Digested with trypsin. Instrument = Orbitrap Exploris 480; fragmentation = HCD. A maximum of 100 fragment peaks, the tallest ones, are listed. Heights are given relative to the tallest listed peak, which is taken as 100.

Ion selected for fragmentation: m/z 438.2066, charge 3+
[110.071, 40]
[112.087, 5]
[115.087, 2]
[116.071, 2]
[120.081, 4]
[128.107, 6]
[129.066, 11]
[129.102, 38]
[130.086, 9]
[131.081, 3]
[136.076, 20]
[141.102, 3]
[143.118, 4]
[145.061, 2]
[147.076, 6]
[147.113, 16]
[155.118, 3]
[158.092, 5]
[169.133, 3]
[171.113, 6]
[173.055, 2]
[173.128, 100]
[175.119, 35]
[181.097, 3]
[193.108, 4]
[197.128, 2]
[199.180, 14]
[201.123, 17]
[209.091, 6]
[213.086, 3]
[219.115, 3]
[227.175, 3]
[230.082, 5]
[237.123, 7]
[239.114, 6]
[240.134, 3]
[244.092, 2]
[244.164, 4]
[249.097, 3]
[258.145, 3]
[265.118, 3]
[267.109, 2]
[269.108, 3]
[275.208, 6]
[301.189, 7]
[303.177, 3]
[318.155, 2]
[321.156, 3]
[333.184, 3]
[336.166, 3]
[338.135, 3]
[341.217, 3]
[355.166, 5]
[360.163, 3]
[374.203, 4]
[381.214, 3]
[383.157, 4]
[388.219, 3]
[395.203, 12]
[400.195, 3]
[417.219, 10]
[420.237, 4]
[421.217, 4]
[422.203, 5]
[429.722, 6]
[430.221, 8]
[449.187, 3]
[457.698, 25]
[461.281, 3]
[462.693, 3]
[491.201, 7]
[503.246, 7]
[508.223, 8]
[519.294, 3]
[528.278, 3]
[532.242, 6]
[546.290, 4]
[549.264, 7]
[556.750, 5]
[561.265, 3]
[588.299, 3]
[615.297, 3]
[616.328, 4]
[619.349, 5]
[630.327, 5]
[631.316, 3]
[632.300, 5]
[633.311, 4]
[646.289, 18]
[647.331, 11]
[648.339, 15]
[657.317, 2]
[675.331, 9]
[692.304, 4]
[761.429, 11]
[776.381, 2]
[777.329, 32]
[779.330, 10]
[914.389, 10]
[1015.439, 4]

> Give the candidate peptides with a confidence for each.
TVPTHMNDQNR
Confidence: very strong
Alternatives: none close

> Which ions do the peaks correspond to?
175.119 (y1), 417.219 (y3), 532.242 (y4), 646.289 (y5), 777.329 (y6), 914.389 (y7), 457.698 (y7 2+), 1015.439 (y8), 508.223 (y8 2+), 556.750 (y9 2+), 201.123 (b2), 158.092 (y1-NH3), 400.195 (y3-NH3), 449.187 (y7-NH3 2+), 381.214 (b4-H2O), 173.128 (a2), 169.133 (int VP-CO), 197.128 (int VP), 239.114 (int TH), 244.092 (int DQ), 269.108 (int HM), 318.155 (int PTH-H2O), 336.166 (int PTH), 110.071 (imm H), 112.087 (imm R-NH3)

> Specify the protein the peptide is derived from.
Alpha-1,2-mannosyltransferase ALG9 (Alg9, Q8VDI9), residues 511 to 521.

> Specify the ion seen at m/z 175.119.
The ion y1 gives the peak at m/z 175.119; it corresponds to the last residue (R), charge 1+.

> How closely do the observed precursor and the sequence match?
The error is -0.8 ppm, given a calculated m/z of 438.2069.